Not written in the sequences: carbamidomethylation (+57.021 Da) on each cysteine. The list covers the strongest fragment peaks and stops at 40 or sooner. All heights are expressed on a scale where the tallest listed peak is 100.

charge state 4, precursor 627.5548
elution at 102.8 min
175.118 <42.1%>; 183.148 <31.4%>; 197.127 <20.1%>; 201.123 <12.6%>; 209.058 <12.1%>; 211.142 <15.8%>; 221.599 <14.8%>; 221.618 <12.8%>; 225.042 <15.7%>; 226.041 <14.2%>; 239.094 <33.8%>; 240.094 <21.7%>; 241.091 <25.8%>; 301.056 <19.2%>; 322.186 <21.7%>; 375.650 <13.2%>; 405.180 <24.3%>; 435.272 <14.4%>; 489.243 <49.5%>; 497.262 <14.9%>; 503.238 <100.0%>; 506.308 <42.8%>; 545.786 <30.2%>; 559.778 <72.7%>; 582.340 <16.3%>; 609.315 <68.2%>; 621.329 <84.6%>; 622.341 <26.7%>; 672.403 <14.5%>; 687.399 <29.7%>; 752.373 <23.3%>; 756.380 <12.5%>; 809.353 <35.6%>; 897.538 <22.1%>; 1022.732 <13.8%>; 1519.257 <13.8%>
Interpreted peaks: 175.12 (y1+), 322.19 (y2+), 435.27 (y3+), 506.31 (y4+), 621.33 (y5+), 752.37 (y6+), 809.35 (b7+), 405.18 (b7++), 503.24 (b9++), 559.78 (b10++), 609.32 (b11++), 756.38 (b13++), 197.13 (internal PV)
Hits:
1) ERAEEGHPVIVFFDEMDALFR, 0.99
PTMs: none
Monoisotopic mass: 2506.1951 Da
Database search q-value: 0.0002
Protein match: Proteasome-associated ATPase (arc, A0A0K2GG68)
Precursor neutral mass: 2506.190 Da
Residues whose order the peaks leave open: E1-H7, P8-V9, D14-E15

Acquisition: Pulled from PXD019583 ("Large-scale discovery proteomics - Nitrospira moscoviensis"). Taxonomy: Nitrospira moscoviensis. The sample: run type: fraction series; strain: M-1; genome: NZ_CP011801.1; material: cells; medium: NOB mineral salts medium with nitrite; setting: membrane bioreactor, steady state; extract: soluble protein fraction, high pH reversed-phase fractionated; fraction: high pH fraction 7. enzyme=trypsin. Mass spectrometer: Q Exactive.